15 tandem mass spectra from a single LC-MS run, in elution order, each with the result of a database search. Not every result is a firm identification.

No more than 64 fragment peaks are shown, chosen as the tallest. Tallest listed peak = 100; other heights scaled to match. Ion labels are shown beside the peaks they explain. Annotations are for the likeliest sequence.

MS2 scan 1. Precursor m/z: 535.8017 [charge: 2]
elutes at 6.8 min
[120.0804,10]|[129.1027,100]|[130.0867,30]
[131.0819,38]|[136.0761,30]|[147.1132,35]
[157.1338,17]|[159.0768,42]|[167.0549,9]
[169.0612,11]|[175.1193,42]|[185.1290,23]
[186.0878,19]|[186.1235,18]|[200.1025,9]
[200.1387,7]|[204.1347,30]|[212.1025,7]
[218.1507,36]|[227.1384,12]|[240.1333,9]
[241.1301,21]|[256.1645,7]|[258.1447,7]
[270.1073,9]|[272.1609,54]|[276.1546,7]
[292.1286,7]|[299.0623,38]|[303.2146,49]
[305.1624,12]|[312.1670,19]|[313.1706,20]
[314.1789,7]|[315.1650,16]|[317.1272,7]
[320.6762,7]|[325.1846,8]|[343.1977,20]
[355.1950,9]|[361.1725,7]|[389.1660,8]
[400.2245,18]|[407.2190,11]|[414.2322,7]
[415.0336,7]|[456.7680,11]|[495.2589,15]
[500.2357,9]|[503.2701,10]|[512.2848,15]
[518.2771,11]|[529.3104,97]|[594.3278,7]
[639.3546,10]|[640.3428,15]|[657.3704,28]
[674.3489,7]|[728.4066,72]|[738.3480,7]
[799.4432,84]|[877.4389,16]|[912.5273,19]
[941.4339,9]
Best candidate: no reliable match

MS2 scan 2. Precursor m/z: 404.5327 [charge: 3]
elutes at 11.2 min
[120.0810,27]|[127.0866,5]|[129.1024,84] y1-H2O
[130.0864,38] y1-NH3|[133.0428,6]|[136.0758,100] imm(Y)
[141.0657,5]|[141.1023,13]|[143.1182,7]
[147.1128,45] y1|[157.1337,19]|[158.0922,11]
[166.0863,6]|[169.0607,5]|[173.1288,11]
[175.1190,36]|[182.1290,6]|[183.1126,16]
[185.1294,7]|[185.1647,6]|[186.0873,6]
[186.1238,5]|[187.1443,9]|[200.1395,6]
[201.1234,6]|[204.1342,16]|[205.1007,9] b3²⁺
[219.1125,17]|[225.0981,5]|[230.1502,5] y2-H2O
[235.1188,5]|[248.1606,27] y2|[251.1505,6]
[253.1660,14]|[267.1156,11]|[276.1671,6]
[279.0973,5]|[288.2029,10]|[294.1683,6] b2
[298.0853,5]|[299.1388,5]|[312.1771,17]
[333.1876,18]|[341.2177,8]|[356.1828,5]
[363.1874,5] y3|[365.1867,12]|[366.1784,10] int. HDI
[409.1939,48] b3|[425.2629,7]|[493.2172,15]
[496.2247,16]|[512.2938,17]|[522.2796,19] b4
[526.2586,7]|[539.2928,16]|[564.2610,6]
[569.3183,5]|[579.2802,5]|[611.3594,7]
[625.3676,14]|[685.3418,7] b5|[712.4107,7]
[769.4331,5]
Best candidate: RHDIYYDTK picked at isotope +1 - 0.99

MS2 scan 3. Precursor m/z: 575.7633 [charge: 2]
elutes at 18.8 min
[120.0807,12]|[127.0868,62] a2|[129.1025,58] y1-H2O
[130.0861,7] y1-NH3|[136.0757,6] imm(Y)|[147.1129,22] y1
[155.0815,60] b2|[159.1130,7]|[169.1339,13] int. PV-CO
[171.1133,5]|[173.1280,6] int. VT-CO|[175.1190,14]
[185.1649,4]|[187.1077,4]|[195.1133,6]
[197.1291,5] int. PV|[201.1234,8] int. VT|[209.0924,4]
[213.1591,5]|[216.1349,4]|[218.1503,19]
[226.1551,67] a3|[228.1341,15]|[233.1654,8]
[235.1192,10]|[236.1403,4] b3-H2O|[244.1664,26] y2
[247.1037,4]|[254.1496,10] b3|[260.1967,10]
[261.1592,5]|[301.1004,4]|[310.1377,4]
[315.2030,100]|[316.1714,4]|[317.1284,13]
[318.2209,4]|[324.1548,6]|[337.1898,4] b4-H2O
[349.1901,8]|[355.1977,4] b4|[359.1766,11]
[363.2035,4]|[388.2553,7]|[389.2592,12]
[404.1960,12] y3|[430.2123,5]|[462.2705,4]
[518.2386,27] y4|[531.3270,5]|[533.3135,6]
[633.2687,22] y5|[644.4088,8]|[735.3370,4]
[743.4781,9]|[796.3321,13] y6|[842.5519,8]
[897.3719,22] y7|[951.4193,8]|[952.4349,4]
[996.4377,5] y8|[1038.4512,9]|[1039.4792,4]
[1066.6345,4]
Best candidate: GPVTYN[+0.9840]NC[+57.0215]PK - 0.98

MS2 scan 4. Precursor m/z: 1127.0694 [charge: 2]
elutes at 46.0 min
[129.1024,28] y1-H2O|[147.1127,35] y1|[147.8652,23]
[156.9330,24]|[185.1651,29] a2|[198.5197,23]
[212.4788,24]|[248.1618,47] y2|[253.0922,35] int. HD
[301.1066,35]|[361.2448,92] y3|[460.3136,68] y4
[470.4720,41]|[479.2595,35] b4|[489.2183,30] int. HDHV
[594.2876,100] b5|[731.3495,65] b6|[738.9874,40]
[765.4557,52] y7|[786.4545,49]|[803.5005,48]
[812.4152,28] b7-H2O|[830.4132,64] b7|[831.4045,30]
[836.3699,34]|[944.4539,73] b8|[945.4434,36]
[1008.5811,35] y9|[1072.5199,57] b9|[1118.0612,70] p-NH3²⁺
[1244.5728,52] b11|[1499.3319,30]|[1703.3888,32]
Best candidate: VIEHDHVNQGDKDFSAVLTK picked at isotope +1 - 0.99

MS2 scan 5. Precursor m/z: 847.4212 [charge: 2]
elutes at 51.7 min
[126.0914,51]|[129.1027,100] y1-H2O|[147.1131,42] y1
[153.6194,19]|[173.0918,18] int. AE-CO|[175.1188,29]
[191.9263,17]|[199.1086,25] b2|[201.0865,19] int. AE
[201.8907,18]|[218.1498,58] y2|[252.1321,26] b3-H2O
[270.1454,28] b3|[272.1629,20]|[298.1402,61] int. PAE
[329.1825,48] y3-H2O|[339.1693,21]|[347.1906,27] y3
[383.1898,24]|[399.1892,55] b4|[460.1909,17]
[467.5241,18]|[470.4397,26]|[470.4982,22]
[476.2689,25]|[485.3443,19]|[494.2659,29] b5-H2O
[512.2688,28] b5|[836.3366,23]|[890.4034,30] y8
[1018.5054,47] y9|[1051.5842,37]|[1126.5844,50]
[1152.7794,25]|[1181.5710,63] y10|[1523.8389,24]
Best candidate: TPAELYKEGDEIEAK picked at isotope +1 - 0.99

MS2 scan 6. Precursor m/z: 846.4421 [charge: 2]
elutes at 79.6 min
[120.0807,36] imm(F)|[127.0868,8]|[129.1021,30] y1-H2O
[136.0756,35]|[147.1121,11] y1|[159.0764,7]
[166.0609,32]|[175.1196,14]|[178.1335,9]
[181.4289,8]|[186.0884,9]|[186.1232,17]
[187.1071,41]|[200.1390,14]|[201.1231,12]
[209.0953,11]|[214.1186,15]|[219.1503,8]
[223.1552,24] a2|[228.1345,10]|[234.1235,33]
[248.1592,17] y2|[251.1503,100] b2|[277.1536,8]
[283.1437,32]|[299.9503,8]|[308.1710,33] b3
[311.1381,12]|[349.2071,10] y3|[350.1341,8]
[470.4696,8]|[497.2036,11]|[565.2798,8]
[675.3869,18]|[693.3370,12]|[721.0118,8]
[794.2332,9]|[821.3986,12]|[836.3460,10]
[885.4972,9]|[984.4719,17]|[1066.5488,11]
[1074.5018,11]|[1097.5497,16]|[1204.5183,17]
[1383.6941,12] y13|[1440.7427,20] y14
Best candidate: IHGPGSVVAFETFTTK picked at isotope +1 - 0.80

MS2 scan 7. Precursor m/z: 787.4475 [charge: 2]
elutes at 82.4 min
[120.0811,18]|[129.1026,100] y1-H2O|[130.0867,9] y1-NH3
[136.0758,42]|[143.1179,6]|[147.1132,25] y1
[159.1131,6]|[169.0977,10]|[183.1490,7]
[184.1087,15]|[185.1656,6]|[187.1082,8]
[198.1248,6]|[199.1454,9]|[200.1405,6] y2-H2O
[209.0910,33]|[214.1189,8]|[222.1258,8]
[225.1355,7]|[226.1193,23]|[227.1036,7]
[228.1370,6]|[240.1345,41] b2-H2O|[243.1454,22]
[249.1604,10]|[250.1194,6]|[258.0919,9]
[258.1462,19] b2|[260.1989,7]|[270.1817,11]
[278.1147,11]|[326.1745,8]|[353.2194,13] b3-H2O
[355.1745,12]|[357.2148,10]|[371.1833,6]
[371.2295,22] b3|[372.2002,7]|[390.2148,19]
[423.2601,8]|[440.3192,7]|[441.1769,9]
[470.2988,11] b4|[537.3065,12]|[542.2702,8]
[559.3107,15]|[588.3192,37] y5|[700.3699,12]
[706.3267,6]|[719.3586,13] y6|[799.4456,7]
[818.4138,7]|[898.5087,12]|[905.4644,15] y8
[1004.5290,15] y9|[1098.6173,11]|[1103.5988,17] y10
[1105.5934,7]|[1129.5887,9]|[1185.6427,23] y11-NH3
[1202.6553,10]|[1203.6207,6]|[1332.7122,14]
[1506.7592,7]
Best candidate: EKLVVVSVMPC[+57.0215]LAK picked at isotope +1 - 0.99

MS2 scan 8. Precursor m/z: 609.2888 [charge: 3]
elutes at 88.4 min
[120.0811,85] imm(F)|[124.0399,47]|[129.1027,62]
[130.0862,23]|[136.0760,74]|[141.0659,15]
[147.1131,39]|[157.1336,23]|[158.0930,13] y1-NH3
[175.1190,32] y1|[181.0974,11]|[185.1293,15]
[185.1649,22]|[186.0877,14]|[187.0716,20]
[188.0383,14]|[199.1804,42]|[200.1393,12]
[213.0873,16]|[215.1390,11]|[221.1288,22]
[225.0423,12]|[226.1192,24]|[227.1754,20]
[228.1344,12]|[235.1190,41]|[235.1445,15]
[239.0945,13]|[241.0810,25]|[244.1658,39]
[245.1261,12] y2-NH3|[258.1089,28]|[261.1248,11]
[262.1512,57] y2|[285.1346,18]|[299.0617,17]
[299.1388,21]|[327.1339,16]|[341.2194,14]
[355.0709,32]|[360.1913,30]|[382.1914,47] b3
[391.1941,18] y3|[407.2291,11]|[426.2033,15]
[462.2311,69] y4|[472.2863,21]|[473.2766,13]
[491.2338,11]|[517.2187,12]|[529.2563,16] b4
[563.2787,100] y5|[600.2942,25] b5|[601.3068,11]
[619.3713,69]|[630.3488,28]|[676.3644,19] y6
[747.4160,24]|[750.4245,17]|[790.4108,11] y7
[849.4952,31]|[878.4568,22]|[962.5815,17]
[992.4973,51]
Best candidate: MIHFAFDSSNLTAESR - 0.99

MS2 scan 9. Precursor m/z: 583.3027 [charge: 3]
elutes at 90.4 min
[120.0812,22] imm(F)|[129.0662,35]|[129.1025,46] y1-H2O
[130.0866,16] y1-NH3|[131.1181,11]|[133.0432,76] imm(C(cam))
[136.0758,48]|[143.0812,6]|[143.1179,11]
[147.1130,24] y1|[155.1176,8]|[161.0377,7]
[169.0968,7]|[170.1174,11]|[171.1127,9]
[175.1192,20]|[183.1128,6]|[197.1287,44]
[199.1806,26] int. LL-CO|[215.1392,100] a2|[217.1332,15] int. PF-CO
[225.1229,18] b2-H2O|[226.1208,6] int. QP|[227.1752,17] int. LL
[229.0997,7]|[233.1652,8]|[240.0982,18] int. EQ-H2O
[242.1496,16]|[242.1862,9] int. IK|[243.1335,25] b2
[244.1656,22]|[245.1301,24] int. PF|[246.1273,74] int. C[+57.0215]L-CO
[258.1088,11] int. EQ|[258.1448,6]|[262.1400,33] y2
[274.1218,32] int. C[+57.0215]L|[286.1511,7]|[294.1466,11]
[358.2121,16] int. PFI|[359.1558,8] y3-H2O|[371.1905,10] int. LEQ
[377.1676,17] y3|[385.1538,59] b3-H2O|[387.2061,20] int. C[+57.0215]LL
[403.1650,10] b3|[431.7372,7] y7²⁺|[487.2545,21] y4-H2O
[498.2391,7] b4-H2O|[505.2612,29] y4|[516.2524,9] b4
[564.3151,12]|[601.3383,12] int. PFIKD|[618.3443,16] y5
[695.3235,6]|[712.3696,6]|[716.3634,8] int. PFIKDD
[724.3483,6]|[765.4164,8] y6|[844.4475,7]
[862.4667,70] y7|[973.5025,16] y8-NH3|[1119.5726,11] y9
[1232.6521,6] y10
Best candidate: E[+14.0157]VC[+57.0215]LLEQPFIKDDK - 0.90

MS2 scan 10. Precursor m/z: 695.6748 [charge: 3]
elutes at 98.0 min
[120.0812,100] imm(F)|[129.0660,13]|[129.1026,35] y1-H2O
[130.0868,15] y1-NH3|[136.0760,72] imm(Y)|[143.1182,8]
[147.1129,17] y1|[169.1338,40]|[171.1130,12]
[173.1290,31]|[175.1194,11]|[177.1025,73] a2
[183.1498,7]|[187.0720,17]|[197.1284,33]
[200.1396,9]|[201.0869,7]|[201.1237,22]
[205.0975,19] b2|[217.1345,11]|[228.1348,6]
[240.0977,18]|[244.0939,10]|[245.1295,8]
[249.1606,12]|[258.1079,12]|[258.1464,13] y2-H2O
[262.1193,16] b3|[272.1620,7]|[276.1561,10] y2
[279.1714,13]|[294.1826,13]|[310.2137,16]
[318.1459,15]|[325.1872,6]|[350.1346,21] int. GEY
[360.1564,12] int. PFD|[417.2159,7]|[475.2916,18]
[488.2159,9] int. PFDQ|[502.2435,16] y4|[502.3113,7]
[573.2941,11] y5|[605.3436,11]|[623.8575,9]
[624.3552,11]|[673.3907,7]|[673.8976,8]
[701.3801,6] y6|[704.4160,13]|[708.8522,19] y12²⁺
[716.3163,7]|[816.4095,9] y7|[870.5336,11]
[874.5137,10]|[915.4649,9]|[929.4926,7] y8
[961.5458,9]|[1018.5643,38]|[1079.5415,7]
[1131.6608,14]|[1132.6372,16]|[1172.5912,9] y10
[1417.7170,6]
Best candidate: GFGEYIPFDQIDKAPEEK picked at isotope +2 - 0.99

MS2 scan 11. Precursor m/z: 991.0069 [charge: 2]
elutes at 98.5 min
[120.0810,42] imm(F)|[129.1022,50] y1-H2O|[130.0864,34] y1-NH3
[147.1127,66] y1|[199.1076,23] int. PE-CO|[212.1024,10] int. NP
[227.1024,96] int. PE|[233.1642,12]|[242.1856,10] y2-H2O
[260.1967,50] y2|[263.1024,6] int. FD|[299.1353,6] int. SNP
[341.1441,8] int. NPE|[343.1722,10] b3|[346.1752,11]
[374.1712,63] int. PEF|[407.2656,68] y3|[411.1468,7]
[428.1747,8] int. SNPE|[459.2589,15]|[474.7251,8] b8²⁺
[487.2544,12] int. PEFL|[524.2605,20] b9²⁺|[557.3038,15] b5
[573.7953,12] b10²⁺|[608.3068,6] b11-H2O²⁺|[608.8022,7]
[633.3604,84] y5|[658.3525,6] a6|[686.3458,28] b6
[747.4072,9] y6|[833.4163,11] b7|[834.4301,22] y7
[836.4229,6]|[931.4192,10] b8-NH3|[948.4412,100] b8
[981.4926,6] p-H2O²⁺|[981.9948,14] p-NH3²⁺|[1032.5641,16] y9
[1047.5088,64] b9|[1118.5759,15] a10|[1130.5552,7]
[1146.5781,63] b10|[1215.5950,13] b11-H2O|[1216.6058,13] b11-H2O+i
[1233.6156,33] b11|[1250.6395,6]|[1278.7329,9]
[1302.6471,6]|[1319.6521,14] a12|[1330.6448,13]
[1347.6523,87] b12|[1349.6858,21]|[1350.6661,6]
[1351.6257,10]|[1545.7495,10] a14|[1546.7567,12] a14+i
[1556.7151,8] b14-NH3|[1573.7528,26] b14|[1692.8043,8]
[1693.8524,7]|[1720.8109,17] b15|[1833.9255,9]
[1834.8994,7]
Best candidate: RGETIEFDVVSNPEFLK picked at isotope +1 - 0.99

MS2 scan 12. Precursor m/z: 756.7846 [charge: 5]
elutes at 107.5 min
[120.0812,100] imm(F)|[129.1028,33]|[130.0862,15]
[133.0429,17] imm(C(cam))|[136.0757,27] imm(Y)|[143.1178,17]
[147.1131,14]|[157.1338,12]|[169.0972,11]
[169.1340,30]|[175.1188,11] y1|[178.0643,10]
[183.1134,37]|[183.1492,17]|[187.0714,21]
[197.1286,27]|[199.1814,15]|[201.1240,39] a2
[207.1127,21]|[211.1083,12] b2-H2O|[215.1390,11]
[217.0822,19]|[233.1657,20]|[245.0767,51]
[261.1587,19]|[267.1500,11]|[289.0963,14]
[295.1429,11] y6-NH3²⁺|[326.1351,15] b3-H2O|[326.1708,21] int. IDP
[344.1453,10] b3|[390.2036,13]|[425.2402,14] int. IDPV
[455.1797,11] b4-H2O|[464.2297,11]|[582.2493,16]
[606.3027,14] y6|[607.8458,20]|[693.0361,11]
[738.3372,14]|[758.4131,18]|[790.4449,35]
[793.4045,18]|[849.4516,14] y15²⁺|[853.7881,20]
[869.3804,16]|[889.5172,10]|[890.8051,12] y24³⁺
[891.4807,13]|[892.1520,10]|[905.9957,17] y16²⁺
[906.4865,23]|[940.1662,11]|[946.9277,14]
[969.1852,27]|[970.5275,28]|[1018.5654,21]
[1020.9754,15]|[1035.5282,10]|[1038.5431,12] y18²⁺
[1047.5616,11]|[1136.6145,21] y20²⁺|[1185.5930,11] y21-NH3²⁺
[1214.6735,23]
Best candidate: EVDEIC[+57.0215]QSFLGIDPVHQLIPVRPTQHYSMGGVR picked at isotope +2 - 0.90

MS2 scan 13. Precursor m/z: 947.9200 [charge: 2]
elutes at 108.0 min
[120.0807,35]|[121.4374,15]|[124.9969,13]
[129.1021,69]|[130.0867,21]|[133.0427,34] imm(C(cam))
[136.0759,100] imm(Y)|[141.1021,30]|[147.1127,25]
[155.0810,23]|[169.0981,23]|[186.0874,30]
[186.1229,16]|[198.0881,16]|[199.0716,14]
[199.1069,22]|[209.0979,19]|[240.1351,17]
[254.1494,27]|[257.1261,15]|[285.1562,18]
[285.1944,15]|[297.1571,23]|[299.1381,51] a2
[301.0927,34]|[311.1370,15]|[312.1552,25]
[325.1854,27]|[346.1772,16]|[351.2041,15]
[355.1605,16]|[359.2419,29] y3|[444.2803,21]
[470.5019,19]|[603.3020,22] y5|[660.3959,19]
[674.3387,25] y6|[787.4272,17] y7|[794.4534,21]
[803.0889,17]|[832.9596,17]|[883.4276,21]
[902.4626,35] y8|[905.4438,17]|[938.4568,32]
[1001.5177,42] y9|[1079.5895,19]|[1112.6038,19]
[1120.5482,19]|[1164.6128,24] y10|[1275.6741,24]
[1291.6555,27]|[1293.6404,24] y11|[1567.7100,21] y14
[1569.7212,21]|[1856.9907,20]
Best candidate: YYGGC[+57.0215]EYVDIAEDLAR picked at isotope +1 - 0.99

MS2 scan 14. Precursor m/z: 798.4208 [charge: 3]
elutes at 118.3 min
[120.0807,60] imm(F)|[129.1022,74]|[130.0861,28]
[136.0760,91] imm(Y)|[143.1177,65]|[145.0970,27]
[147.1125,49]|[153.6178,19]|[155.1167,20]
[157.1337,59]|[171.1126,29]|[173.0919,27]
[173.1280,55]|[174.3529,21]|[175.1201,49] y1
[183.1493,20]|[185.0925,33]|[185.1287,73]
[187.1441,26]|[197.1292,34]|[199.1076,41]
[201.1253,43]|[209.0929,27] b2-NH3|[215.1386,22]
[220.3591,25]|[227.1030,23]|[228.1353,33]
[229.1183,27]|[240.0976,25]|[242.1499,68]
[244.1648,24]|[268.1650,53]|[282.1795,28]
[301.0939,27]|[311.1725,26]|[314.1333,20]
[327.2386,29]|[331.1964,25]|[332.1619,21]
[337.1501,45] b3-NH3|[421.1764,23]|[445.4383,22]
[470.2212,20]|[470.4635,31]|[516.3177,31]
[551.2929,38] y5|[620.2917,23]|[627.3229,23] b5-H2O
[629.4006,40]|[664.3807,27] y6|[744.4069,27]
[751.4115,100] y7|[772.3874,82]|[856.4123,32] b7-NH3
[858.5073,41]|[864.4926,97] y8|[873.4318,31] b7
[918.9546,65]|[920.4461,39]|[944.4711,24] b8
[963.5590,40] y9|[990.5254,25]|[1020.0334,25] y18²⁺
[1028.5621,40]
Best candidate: QPQYKPMAVEEQVISLFAGTR picked at isotope +1 - 0.90

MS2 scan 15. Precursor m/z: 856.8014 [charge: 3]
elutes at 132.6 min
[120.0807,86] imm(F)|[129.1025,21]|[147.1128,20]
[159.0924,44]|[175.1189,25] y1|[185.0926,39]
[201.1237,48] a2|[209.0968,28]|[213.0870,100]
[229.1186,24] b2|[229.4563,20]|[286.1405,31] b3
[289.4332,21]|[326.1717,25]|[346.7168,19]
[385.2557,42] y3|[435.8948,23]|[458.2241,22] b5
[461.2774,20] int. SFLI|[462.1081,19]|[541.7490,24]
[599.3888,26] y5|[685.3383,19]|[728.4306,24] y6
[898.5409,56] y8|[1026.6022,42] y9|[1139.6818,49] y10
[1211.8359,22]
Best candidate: DIGATPAPMNSFLIIQGLETLPLR picked at isotope +1 - 0.85

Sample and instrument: The peptides result from digestion with trypsin. Acquisition details: instrument Q Exactive, fragmentation HCD.